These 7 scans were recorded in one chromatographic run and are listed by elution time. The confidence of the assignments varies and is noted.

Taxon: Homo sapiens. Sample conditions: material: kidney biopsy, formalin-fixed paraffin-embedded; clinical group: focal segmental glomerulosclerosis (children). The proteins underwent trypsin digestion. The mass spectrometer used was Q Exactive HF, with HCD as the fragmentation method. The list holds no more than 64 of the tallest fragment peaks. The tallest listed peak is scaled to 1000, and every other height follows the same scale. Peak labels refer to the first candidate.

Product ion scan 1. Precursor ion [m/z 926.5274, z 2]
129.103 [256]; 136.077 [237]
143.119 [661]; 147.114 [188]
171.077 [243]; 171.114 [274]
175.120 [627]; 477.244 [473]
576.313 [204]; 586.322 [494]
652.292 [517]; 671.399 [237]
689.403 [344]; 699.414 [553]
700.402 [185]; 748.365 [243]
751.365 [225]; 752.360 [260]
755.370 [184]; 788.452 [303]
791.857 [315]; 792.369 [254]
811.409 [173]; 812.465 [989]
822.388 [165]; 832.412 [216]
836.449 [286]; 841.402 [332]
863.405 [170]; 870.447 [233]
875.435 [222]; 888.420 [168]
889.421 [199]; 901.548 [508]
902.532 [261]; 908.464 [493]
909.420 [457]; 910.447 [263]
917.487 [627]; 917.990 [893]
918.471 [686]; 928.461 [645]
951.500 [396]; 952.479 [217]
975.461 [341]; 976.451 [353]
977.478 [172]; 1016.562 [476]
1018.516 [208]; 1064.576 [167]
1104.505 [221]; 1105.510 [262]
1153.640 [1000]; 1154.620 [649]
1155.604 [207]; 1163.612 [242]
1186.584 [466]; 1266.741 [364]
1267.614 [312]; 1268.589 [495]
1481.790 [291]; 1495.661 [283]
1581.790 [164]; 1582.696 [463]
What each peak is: -
Candidates, best first: not identified

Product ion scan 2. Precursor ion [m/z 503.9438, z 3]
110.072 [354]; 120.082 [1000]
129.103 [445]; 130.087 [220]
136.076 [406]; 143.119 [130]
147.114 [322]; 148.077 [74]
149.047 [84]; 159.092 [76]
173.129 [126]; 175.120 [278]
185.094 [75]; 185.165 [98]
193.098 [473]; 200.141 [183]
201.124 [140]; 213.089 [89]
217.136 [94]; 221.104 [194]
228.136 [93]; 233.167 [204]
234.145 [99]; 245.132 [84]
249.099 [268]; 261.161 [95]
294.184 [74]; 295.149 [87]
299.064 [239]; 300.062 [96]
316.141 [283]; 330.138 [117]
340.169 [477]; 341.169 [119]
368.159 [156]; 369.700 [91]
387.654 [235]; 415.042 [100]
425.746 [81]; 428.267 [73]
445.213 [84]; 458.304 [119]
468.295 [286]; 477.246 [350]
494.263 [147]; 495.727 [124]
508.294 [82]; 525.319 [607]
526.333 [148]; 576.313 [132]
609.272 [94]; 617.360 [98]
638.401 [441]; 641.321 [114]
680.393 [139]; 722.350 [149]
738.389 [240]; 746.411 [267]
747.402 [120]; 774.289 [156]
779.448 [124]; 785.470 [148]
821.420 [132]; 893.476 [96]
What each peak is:
- 110.07: imm. H
- 175.12: y1
- 477.25: y5
- 508.29: b9-H2O++
- 576.31: y6
- 609.27: b5
- 722.35: b6
- 821.42: b7
Candidates, best first:
#1 [+27.9949]-SQIHDIVLVGGSTR [0.30]

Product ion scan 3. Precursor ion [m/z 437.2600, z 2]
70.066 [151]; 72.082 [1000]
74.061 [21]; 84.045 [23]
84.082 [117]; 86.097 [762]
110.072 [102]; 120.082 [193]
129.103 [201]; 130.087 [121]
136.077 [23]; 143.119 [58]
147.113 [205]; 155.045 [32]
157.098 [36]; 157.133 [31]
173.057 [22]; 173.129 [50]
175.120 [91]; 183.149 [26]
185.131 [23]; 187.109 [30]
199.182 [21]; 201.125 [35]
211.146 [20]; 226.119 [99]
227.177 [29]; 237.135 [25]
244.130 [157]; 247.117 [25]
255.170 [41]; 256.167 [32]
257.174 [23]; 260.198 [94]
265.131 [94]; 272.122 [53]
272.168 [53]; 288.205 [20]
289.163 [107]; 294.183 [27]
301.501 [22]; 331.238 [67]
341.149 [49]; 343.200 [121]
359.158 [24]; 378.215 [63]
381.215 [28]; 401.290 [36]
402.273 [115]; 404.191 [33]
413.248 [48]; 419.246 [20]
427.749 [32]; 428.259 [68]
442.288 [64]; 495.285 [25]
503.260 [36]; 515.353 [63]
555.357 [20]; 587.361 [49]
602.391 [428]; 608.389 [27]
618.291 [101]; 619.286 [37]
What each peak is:
- 72.08: imm. V
- 84.08: imm. K-NH3
- 86.10: imm. L/I
- 129.10: y1-H2O
- 130.09: y1-NH3
- 147.11: y1
- 155.05: b2-H2O
- 157.10: int(GV)
- 157.13: int(LA-CO)
- 173.06: b2
- 173.13: int(SL-CO)
- 185.13: int(LA)
- 187.11: int(VS)
- 201.13: int(SL)
- 244.13: a3
- 256.17: int(LAA)
- 260.20: y2
- 272.12: b3
- 331.24: y3
- 341.15: b4-H2O
- 343.20: int(SLAA)
- 359.16: b4
- 402.27: y4
- 515.35: y5
- 602.39: y6
Candidates, best first:
#1 [+27.9949]-SGVSLAALK [0.85]
Residues the ladder does not order: S1-G2

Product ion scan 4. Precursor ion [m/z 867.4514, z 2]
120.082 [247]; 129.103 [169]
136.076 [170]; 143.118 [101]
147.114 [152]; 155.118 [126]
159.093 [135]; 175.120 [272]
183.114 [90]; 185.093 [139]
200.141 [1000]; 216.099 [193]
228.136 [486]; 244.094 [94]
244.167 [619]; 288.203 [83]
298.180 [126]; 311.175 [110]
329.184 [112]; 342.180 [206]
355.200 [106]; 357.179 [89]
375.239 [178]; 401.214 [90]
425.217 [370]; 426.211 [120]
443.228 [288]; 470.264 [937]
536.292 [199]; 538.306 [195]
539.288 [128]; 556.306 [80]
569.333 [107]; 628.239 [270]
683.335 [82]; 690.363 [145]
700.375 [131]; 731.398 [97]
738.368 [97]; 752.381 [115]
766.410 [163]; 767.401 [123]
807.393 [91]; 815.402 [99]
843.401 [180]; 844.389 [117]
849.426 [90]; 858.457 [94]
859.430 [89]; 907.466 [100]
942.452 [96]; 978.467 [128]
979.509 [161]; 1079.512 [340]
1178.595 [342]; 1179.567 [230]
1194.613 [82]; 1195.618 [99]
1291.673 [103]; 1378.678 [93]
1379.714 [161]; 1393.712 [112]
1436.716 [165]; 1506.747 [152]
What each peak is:
- 129.10: y1-H2O
- 136.08: imm. Y
- 147.11: y1
- 200.14: a2
- 216.10: int(NT)
- 228.14: b2
- 244.17: y2
- 311.18: int(INT-H2O)
- 329.18: int(INT)
- 342.18: b3
- 355.20: y3-H2O
- 425.22: b4-H2O
- 443.23: b4
- 470.26: y4
- 538.31: b5-H2O
- 539.29: b5-NH3
- 569.33: y5
- 700.38: y6
- 815.40: y7
- 978.47: y8
- 1079.51: y9
- 1178.60: y10
- 1291.67: y11
Candidates, best first:
#1 [+57.0215]-GINTLVTYDMVPEPK [0.70]

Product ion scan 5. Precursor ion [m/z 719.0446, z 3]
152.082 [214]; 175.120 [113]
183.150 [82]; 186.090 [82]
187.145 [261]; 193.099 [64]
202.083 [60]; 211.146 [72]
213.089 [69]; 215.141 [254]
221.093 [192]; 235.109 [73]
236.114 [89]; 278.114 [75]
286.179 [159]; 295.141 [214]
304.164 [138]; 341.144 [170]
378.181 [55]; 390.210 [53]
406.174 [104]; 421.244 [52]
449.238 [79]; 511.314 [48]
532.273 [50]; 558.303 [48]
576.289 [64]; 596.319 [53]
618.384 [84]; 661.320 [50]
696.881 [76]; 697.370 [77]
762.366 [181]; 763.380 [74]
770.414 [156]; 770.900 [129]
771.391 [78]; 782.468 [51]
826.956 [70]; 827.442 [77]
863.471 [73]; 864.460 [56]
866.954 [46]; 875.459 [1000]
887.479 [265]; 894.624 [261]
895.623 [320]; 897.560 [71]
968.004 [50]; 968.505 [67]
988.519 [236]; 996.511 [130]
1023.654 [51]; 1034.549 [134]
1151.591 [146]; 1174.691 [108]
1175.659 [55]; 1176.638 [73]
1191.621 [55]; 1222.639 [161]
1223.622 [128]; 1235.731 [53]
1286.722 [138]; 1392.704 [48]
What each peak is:
- 175.12: y1
- 193.10: a2
- 221.09: b2
- 278.11: b3
- 378.18: a4
- 390.21: y4
- 406.17: b4
- 576.29: y5
- 763.38: b7
- 770.41: y13++
- 826.96: y14++
- 866.95: y15-NH3++
- 875.46: y15++
- 887.48: y8
- 968.00: y17++
- 968.51: y17++ 13C
- 996.51: y18++
- 1034.55: y9
- 1176.64: y10
- 1392.70: y12
Candidates, best first:
#1 YGGQPLFSEK[+14.0157]FPTLWSGAR [0.80]
#2 YGGQPLFSE[+14.0157]KFPTLWSGAR [0.10]
Source protein: Heterogeneous nuclear ribonucleoprotein U-like protein 2 (HNRNPUL2, Q1KMD3) | Species: Homo sapiens

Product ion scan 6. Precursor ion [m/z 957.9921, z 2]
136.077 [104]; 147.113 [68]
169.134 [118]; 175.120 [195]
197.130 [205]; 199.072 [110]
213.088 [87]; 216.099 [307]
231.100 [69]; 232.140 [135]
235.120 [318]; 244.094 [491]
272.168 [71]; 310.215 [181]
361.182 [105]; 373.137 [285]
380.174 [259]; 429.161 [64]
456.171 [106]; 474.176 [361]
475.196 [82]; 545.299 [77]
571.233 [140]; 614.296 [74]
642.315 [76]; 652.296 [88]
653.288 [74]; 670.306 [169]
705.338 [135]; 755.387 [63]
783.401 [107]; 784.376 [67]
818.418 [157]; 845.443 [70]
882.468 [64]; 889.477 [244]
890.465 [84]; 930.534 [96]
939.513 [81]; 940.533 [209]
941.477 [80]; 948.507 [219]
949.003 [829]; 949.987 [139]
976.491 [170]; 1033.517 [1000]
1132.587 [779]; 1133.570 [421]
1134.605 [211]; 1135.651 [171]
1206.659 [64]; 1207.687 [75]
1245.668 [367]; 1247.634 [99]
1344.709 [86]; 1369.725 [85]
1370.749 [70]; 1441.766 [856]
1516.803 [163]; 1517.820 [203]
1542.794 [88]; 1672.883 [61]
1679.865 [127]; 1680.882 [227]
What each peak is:
- 169.13: int(PV-CO)
- 175.12: y1
- 197.13: int(PV)
- 213.09: int(ET-H2O)
- 216.10: a2
- 231.10: int(ET)
- 232.14: y2
- 244.09: b2
- 310.22: int(PVI)
- 361.18: y3
- 373.14: b3
- 456.17: b4-H2O
- 474.18: b4
- 545.30: y5
- 571.23: b5
- 642.32: a6
- 652.30: b6-H2O
- 670.31: b6
- 705.34: y6
- 783.40: b7
- 818.42: y7
- 882.47: b8
- 976.49: y9
- 1033.52: y10
- 1132.59: y11
- 1245.67: y12
- 1344.71: y13
- 1441.77: y14
Candidates, best first:
#1 [+57.0215]-GEETPVIVGSALC[+57.0215]ALEGR [0.65]
#2 GE[+57.0215]ETPVIVGSALC[+57.0215]ALEGR [0.05]

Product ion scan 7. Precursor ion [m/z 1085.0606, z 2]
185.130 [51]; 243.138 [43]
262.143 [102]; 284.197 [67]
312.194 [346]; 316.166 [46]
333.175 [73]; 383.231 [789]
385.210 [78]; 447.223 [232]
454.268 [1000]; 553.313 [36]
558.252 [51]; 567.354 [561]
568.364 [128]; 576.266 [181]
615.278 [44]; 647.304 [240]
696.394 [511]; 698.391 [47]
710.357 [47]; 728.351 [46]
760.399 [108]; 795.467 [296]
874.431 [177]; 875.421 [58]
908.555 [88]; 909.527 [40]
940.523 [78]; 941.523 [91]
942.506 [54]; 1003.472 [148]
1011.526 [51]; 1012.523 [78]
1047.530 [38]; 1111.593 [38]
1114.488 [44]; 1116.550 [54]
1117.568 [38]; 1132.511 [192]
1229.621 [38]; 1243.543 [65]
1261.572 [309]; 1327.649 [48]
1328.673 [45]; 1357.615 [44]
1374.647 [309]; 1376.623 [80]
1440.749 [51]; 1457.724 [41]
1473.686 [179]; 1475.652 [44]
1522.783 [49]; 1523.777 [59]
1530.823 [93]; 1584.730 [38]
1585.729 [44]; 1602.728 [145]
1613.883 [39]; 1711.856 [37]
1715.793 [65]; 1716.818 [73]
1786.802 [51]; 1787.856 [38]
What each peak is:
- 185.13: int(AI)
- 262.14: y2
- 284.20: a3
- 312.19: b3
- 333.18: y3
- 383.23: b4
- 385.21: int(AALE)
- 447.22: y4
- 454.27: b5
- 558.25: y5-H2O
- 567.35: b6
- 576.27: y5
- 647.30: y6
- 696.39: b7
- 728.35: y13-H2O++
- 795.47: b8
- 874.43: y8
- 908.56: b9
- 1003.47: y9
- 1012.52: y19-H2O++
- 1132.51: y10
- 1243.54: y11-H2O
- 1261.57: y11
- 1357.62: y12-NH3
- 1374.65: y12
- 1584.73: y14-H2O
- 1585.73: y14-NH3
Candidates, best first:
#1 [+27.9949]-VAIAALEVLEEENLAENADK [0.90]
Source protein: Ornithine aminotransferase, mitochondrial (OAT, P04181) | Species: Homo sapiens | Residues the ladder does not order: V1-I3, N13-L14, D19-K20